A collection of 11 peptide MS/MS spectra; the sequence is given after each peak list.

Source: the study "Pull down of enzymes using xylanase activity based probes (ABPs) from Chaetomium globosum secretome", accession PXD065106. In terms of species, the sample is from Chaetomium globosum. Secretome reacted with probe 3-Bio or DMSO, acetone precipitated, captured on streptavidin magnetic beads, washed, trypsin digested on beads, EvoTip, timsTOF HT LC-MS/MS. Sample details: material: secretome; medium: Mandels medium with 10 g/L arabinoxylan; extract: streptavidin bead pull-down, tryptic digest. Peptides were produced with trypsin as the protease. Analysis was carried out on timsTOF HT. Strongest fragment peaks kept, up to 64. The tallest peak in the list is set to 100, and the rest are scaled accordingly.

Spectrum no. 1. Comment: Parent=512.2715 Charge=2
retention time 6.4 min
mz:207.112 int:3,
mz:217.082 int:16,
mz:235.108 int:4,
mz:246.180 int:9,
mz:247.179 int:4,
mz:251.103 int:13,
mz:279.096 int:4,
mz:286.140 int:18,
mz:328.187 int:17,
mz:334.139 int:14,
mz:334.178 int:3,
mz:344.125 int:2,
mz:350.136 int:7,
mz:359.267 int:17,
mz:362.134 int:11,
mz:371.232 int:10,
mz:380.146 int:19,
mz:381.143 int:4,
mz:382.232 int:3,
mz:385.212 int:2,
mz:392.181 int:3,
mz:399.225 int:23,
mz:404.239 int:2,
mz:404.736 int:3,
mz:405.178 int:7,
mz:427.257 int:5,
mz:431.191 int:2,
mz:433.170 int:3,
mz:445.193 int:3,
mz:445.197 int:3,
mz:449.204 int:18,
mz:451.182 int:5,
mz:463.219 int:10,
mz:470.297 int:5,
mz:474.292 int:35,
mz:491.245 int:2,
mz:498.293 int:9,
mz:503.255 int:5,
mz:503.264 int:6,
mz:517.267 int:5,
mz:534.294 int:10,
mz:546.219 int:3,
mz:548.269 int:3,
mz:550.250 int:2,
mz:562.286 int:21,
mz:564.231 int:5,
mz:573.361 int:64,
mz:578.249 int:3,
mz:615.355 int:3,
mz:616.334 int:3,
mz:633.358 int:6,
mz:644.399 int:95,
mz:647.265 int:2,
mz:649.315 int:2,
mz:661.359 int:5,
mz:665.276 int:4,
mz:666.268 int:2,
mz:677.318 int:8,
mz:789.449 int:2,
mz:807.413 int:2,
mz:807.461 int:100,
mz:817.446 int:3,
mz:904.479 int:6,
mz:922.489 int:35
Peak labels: 246.180 = y2 +VK | 359.267 = y3 +L | 474.292 = y4 +D | 573.361 = y5 +V | 644.399 = y6 +A | 807.461 = y7 +Y | 404.239 = y7(2+) | 922.489 = y8 +D | 217.082 = b2 +TD | 380.146 = b3 +Y | 451.182 = b4 +A | 550.250 = b5 +V | 665.276 = b6 +D | 789.449 = y7-H2O | 904.479 = y8-H2O | 362.134 = b3-H2O | 433.170 = b4-H2O | 647.265 = b6-H2O | 503.264 = precursor-H2O(2+) | 207.112 = YA-CO internal | 235.108 = YA internal | 251.103 = DY-CO internal | 279.096 = DY internal | 286.140 = AVD internal | 328.187 = VDL internal | 334.178 = YAV internal | 350.136 = DYA internal | 399.225 = AVDL internal | 427.257 = VDLV internal | 449.204 = DYAV internal
Call: TDYAVDLVK [near certain]
Bonds covered: 7 of 8; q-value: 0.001; Species: Chaetomium globosum; Neutral mass: 1022.528 Da

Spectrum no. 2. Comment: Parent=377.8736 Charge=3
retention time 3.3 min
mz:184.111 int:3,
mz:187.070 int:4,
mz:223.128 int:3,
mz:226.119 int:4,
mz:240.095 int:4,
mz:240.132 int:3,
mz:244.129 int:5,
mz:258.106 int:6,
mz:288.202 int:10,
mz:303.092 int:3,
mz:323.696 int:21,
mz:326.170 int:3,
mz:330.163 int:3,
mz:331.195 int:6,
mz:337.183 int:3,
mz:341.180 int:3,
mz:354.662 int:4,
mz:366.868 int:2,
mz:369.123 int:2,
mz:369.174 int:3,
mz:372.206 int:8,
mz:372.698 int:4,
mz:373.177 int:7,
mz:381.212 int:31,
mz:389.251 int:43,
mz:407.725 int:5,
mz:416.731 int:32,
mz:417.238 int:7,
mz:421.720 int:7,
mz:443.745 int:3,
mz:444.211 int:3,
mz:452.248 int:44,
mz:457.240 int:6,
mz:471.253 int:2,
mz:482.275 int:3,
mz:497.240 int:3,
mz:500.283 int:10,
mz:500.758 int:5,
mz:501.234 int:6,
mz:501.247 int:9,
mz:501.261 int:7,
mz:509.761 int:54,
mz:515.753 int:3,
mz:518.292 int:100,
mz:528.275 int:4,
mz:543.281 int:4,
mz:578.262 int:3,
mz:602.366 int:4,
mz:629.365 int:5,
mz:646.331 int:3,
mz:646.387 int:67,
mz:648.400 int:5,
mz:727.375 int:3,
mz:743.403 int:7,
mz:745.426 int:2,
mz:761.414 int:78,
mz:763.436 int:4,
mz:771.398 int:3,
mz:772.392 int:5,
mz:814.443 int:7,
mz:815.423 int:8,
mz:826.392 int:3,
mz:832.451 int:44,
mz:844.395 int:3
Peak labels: 288.202 = y2 +LR | 389.251 = y3 +T | 518.292 = y4 +E | 646.387 = y5 +K | 323.696 = y5(2+) | 761.414 = y6 +D | 381.212 = y6(2+) | 832.451 = y7 +A | 416.731 = y7(2+) | 452.248 = y8(2+) +A | 509.761 = y9(2+) +D | 500.283 = y4-H2O | 501.261 = y4-NH3 | 629.365 = y5-NH3 | 743.403 = y6-H2O | 372.206 = y6-H2O(2+) | 372.698 = y6-NH3(2+) | 814.443 = y7-H2O | 815.423 = y7-NH3 | 407.725 = y7-H2O(2+) | 500.758 = y9-H2O(2+) | 501.247 = y9-NH3(2+) | 826.392 = b8-H2O | 187.070 = DA internal | 244.129 = DK internal | 258.106 = DAA internal | 444.211 = ADKE internal
Call: LDAADKETLR [near certain]
Bonds covered: 8 of 9; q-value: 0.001; Species: Chaetomium globosum; Neutral mass: 1130.599 Da

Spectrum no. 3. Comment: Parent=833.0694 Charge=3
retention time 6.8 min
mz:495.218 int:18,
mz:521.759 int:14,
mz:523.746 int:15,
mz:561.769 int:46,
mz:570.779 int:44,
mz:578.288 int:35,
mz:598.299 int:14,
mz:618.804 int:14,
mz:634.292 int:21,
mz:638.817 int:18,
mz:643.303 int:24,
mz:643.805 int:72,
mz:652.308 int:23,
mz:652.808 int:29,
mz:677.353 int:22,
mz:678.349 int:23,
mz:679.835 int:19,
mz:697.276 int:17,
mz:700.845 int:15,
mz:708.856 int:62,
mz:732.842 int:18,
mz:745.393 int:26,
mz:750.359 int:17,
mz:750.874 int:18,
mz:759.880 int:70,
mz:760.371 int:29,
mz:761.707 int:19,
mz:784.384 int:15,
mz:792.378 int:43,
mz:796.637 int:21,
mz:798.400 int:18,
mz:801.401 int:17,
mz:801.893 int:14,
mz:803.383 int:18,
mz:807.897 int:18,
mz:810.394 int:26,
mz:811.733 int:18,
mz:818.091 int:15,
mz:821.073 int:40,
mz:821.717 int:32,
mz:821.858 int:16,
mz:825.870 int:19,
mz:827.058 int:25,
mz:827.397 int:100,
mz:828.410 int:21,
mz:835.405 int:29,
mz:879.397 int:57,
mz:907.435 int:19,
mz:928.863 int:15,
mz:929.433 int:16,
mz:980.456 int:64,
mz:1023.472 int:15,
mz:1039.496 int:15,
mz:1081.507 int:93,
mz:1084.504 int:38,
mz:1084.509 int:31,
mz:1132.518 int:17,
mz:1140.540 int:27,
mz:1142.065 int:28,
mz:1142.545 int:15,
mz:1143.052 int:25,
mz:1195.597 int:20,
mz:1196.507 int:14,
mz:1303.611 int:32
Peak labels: 578.288 = y6 | 677.353 = y7 +V | 792.378 = y8 +D | 879.397 = y9 +S | 980.456 = y10 +T | 1081.507 = y11 +T | 835.405 = b8 | 1039.496 = b10 +FG | 1140.540 = b11 +T | 570.779 = b11(2+) | 1303.611 = b12 +Y | 652.308 = b12(2+) | 708.856 = b13(2+) +I | 1084.509 = y21-NH3(2+) | 561.769 = b11-H2O(2+) | 643.303 = b12-H2O(2+) | 643.805 = b12-NH3(2+) | 750.359 = b14-H2O(2+) | 750.874 = b14-NH3(2+) | 827.058 = precursor-H2O(3+) | 827.397 = precursor-NH3(3+) | 652.808 = b12(2+) 13C
Call: TNPTHVGQFGTYITTSDVSEGSAK [very likely]
Bonds covered: 10 of 23; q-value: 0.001; Species: Chaetomium globosum; Neutral mass: 2496.186 Da

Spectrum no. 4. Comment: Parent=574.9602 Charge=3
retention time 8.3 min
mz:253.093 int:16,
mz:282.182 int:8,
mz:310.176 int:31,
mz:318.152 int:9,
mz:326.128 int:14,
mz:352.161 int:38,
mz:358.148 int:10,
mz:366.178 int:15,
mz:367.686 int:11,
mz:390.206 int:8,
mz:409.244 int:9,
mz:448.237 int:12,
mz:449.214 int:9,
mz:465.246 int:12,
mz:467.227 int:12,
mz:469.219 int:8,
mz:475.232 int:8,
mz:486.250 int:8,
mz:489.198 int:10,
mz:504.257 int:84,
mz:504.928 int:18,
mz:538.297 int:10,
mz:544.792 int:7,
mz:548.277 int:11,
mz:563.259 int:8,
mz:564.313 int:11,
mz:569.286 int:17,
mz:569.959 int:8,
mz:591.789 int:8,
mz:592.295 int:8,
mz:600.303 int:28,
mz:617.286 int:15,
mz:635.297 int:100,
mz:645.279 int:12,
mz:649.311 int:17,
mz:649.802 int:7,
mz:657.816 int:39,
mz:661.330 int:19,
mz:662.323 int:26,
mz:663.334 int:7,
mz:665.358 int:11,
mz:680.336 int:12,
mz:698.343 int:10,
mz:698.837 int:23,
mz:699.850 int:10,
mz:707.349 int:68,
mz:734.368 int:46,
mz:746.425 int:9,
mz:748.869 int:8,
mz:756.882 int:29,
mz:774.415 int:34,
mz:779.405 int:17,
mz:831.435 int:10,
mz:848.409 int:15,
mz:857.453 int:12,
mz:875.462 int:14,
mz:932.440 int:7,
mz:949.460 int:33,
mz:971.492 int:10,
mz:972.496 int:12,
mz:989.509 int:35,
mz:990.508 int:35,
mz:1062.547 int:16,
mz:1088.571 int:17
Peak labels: 504.257 = y4 | 635.297 = y5 +M | 318.152 = y5(2+) | 734.368 = y6 +V | 367.686 = y6(2+) | 848.409 = y7 +N | 949.460 = y8 +T | 475.232 = y8(2+) | 1062.547 = y9 +I | 600.303 = y10(2+) +H | 657.816 = y11(2+) +D | 756.882 = y13(2+) +VV | 504.928 = y13(3+) | 310.176 = b3 +(pyro)-QVV | 409.244 = b4 +V | 661.330 = b6 +DH | 774.415 = b7 +I | 875.462 = b8 +T | 989.509 = b9 +N | 1088.571 = b10 +V | 544.792 = b10(2+) | 707.349 = b13(2+) +MGH | 591.789 = y10-NH3(2+) | 857.453 = b8-H2O | 971.492 = b9-H2O | 486.250 = b9-H2O(2+) | 698.343 = b13-H2O(2+) | 698.837 = b13-NH3(2+) | 282.182 = a3 | 569.286 = precursor-NH3(3+) | 253.093 = DH internal | 326.128 = MGH internal | 352.161 = VDH internal | 358.148 = GHY internal | 366.178 = DHI internal | 465.246 = VDHI internal | 467.227 = DHIT internal | 592.295 = y10-NH3(2+) 13C | 972.496 = b9-H2O 13C | 990.508 = b9 13C
Call: (pyro)-QVVVDHITNVMGHYK [near certain]
Bonds covered: 11 of 14; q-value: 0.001; Species: Chaetomium globosum; Neutral mass: 1721.859 Da

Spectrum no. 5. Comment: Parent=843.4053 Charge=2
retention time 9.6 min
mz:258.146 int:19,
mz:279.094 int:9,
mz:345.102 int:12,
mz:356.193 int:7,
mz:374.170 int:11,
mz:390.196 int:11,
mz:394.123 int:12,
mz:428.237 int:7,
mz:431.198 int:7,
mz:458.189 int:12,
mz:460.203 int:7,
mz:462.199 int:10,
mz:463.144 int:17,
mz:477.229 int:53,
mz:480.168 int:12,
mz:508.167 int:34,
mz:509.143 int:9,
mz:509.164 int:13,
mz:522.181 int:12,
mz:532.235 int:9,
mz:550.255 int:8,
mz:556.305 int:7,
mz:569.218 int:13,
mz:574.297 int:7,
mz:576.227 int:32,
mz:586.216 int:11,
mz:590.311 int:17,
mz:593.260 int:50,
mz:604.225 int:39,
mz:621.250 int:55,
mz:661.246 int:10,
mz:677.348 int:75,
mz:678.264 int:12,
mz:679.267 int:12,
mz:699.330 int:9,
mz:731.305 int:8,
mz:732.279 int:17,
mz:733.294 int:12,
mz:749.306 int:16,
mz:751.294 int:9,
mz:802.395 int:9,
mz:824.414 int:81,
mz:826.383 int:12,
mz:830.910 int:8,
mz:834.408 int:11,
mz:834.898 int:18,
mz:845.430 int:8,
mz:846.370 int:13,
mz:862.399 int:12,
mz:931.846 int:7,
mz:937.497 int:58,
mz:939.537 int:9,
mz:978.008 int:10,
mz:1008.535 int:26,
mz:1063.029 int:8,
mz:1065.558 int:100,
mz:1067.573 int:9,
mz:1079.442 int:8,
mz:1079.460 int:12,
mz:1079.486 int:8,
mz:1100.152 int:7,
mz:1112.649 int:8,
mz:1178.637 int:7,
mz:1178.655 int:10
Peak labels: 390.196 = y3 +NEK | 477.229 = y4 +S | 590.311 = y5 +I | 677.348 = y6 +S | 824.414 = y7 +F | 937.497 = y8 +I | 1008.535 = y9 +A | 1065.558 = y10 +G | 1178.637 = y11 +L | 279.094 = b2 +YD | 394.123 = b3 +D | 508.167 = b4 +N | 621.250 = b5 +L | 678.264 = b6 +G | 749.306 = b7 +A | 862.399 = b8 +I | 258.146 = y2-H2O | 460.203 = y4-NH3 | 604.225 = b5-NH3 | 661.246 = b6-NH3 | 731.305 = b7-H2O | 732.279 = b7-NH3 | 1079.460 = b10-NH3 | 480.168 = a4 | 593.260 = a5 | 834.408 = precursor-H2O(2+) | 834.898 = precursor-NH3(2+) | 345.102 = DDN internal | 356.193 = NLGA internal | 458.189 = DDNL internal
Call: YDDNLGAIFSISNEK [near certain]
Bonds covered: 11 of 14; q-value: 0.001; Species: Chaetomium globosum; Neutral mass: 1684.796 Da

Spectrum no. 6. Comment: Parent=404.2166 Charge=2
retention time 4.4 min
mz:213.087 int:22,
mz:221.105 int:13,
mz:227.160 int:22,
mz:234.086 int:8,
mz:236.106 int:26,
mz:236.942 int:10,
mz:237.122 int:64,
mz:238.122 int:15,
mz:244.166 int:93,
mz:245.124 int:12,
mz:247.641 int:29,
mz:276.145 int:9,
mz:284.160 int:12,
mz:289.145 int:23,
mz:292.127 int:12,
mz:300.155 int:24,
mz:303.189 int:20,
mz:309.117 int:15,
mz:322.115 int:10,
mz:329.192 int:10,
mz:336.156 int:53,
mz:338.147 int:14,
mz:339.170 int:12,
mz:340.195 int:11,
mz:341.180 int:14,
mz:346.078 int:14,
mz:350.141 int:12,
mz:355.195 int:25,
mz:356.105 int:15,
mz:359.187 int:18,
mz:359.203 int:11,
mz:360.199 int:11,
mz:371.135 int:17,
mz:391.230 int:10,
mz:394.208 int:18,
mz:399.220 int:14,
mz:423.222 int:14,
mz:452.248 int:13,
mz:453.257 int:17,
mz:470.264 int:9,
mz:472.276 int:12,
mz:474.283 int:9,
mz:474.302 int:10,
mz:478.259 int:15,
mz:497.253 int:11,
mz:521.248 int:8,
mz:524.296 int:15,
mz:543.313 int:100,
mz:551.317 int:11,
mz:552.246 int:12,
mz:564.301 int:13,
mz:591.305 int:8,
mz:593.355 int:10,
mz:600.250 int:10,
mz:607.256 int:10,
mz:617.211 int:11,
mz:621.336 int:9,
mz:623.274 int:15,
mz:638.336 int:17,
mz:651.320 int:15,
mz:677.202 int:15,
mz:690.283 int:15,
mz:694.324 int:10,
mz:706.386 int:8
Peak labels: 244.166 = y2 +PK | 472.276 = y4 +ID | 543.313 = y5 +A | 336.156 = b3 +TYA | 341.180 = y3-H2O | 237.122 = a2 | 300.155 = AID internal
Call: TYAIDPK [very likely]
Bonds covered: 3 of 6; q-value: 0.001; Species: Chaetomium globosum; Neutral mass: 806.419 Da

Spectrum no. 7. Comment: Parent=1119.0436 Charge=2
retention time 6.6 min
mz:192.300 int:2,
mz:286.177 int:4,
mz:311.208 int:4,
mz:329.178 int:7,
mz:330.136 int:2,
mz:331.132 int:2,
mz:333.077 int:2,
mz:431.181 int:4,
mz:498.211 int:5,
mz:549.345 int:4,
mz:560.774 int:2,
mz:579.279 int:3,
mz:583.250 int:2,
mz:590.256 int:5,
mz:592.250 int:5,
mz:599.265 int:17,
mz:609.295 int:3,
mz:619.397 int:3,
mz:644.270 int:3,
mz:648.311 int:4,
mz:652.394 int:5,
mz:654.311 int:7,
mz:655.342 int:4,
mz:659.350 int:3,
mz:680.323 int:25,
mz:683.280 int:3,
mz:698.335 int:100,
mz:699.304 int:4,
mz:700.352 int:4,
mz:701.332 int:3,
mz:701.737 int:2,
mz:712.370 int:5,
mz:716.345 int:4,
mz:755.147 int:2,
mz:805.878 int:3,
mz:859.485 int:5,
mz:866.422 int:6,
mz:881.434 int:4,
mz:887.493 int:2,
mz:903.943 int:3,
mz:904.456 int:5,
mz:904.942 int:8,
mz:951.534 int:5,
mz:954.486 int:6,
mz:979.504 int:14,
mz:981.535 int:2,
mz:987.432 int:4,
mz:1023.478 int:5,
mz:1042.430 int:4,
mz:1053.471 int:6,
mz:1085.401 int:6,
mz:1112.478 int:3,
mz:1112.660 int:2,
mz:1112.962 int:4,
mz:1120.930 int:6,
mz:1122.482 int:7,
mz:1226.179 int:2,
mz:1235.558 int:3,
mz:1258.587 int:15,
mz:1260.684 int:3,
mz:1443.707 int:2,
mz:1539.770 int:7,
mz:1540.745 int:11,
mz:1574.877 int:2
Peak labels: 648.311 = y6 | 1258.587 = y12 | 1539.770 = y15 +PAL | 903.943 = y18(2+) +PAV | 954.486 = y19(2+) +T | 431.181 = b4 | 599.265 = b6 +PA | 698.335 = b7 +V | 866.422 = b9 +PA | 979.504 = b10 +L | 329.178 = y3-H2O | 680.323 = b7-H2O
Call: AEETPAVPALPPTEGETEAEAK [very likely]
Bonds covered: 7 of 21; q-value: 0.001; Species: Chaetomium globosum; Neutral mass: 2236.073 Da

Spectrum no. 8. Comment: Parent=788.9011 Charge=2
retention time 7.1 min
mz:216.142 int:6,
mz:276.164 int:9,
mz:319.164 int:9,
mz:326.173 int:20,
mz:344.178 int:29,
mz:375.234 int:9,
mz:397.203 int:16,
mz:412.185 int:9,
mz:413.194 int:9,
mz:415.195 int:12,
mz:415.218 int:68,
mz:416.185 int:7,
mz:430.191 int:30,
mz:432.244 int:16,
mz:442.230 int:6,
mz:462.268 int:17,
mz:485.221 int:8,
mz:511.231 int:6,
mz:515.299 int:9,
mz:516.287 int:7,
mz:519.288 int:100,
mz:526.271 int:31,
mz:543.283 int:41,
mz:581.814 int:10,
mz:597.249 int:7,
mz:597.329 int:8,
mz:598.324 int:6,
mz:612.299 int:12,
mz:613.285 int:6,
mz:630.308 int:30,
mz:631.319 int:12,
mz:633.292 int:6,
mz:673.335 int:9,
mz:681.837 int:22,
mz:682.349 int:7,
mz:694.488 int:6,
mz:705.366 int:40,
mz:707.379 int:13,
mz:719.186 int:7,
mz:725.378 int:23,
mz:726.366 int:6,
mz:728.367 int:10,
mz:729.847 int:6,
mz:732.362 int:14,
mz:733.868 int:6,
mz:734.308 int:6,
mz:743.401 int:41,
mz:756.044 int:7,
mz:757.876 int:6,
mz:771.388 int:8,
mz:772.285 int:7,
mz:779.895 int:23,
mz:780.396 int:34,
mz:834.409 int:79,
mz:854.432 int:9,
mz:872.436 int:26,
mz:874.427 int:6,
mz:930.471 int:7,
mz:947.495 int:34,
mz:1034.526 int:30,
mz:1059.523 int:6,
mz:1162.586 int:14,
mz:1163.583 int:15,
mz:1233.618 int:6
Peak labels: 276.164 = y2 +TR | 375.234 = y3 +V | 462.268 = y4 +S | 519.288 = y5 +G | 705.366 = y6 +W | 834.409 = y7 +E | 947.495 = y8 +I | 1034.526 = y9 +S | 1162.586 = y10 +Q | 1233.618 = y11 +A | 681.837 = y12(2+) +E | 732.362 = y13(2+) +T | 344.178 = b3 +LTE | 415.218 = b4 +A | 543.283 = b5 +Q | 630.308 = b6 +S | 743.401 = b7 +I | 872.436 = b8 +E | 930.471 = y8-NH3 | 326.173 = b3-H2O | 397.203 = b4-H2O | 612.299 = b6-H2O | 613.285 = b6-NH3 | 725.378 = b7-H2O | 726.366 = b7-NH3 | 854.432 = b8-H2O | 779.895 = precursor-H2O(2+) | 780.396 = precursor-NH3(2+) | 430.191 = TEAQ internal | 1163.583 = y10 13C
Call: LTEAQSIEWGSVTR [near certain]
Bonds covered: 12 of 13; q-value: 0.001; Species: Chaetomium globosum; Neutral mass: 1575.788 Da

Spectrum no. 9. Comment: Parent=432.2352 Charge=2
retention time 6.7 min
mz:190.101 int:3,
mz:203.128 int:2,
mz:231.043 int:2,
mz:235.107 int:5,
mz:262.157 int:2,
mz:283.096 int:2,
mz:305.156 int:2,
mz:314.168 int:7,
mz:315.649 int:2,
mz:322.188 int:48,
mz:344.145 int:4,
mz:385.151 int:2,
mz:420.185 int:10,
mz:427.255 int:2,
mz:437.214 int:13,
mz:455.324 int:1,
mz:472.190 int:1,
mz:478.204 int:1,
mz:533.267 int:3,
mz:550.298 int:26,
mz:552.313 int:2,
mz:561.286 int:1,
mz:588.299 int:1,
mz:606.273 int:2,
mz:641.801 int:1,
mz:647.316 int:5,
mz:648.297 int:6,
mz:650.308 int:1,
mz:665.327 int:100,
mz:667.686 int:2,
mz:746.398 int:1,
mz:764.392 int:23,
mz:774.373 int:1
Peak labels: 322.188 = y2 +FR | 437.214 = y3 +D | 550.298 = y4 +I | 665.327 = y5 +D | 764.392 = y6 +V | 314.168 = b3 +VVD | 427.255 = b4 +I | 420.185 = y3-NH3 | 533.267 = y4-NH3 | 647.316 = y5-H2O | 648.297 = y5-NH3 | 344.145 = DID internal
Call: VVDIDFR [near certain]
Bonds covered: 5 of 6; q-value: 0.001; Species: Chaetomium globosum; Neutral mass: 862.456 Da

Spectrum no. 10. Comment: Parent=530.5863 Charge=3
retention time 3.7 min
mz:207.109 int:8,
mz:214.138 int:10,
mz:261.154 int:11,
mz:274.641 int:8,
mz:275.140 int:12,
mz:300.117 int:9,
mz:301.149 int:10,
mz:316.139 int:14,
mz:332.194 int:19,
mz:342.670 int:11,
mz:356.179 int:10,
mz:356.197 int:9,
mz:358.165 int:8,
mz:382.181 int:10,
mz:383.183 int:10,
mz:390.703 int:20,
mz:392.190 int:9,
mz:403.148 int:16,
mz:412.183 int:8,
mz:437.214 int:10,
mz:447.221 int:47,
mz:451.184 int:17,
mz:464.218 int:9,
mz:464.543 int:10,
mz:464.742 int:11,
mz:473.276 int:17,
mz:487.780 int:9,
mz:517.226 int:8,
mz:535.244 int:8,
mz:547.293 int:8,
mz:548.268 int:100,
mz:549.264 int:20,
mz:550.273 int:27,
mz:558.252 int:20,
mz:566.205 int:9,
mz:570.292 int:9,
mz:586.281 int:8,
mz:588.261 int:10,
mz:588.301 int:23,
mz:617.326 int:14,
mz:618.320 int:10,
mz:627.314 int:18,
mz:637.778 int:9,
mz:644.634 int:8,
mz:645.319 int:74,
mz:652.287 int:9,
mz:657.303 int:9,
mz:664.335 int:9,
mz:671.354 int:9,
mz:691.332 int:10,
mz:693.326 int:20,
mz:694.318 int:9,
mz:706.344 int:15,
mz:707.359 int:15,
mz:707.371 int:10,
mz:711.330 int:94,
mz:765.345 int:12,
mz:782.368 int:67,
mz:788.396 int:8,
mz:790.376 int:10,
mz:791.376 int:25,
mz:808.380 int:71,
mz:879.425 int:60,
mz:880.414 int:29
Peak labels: 261.154 = y2 +NK | 332.194 = y3 +A | 447.221 = y4 +D | 548.268 = y5 +T | 274.641 = y5(2+) | 711.330 = y6 +Y | 782.368 = y7 +A | 652.287 = y12(2+) | 473.276 = b5 | 588.301 = b6 +D | 645.319 = b7 +G | 808.380 = b8 +Y | 879.425 = b9 +A | 693.326 = y6-H2O | 694.318 = y6-NH3 | 765.345 = y7-NH3 | 464.218 = y8-H2O(2+) | 356.197 = b4-H2O | 570.292 = b6-H2O | 627.314 = b7-H2O | 790.376 = b8-H2O | 617.326 = a7 | 451.184 = AYTD internal
Call: KTGSVDGYAYTDANK [near certain]
Bonds covered: 10 of 14; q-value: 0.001; Species: Chaetomium globosum; Neutral mass: 1588.737 Da

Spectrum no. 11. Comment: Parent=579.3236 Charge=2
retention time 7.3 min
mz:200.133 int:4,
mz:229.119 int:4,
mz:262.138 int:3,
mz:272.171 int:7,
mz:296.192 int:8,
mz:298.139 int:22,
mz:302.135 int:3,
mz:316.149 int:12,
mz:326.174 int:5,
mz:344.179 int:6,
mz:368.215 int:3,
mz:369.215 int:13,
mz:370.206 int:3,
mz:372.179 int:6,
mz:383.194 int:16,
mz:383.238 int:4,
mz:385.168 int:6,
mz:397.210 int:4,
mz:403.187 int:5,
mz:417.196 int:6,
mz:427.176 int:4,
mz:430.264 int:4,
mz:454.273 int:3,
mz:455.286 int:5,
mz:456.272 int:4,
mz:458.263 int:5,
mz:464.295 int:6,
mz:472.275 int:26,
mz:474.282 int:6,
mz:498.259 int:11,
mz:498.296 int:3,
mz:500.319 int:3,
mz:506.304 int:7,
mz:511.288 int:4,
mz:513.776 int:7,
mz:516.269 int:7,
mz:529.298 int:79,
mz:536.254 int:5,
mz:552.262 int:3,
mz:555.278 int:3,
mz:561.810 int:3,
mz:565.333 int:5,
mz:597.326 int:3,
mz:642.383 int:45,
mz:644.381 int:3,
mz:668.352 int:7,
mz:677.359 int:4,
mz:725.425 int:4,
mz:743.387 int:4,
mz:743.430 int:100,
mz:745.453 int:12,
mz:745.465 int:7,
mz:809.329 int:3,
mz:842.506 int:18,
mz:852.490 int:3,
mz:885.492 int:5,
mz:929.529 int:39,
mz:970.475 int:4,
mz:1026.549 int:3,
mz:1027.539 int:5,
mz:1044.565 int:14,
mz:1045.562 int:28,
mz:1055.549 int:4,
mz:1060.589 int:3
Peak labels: 262.138 = y2 +DK | 472.275 = y4 +PL | 529.298 = y5 +G | 642.383 = y6 +L | 743.430 = y7 +T | 842.506 = y8 +V | 929.529 = y9 +S | 1044.565 = y10 +D | 229.119 = b2 +LD | 316.149 = b3 +S | 516.269 = b5 +VT | 454.273 = y4-H2O | 511.288 = y5-H2O | 725.425 = y7-H2O | 456.272 = y9-H2O(2+) | 1026.549 = y10-H2O | 1027.539 = y10-NH3 | 513.776 = y10-H2O(2+) | 298.139 = b3-H2O | 397.210 = b4-H2O | 498.259 = b5-H2O | 668.352 = b7-H2O | 302.135 = DSV internal | 326.174 = PLD internal | 369.215 = TLGP internal | 383.194 = GPLD internal
Call: LDSVTLGPLDK [near certain]
Bonds covered: 8 of 10; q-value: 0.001; Species: Chaetomium globosum; Neutral mass: 1156.633 Da